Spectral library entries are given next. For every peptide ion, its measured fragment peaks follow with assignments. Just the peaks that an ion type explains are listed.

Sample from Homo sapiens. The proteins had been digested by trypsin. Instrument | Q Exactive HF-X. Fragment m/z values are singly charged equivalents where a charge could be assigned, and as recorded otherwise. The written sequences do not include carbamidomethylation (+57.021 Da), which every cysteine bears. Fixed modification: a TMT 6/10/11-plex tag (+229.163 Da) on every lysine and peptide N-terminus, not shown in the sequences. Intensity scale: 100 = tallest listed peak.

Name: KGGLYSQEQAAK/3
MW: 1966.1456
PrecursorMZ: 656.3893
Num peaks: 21
101.071 12 imm Q
102.055 22 imm E
136.076 8 imm Y
230.171 100 whole tag
376.277 54 y1
447.314 56 y2
489.315 13 b5(2+)
518.353 38 y3
559.435 8 a1
587.430 15 b1
629.384 11 y4-NH3
646.412 18 y4
701.473 20 b3
775.454 14 y5
786.563 47 a4
814.558 36 b4
1036.661 11 a6
1046.644 8 b6-H2O
1064.655 28 b6
1164.718 23 a7
1192.714 31 b7
Conf.: 0.99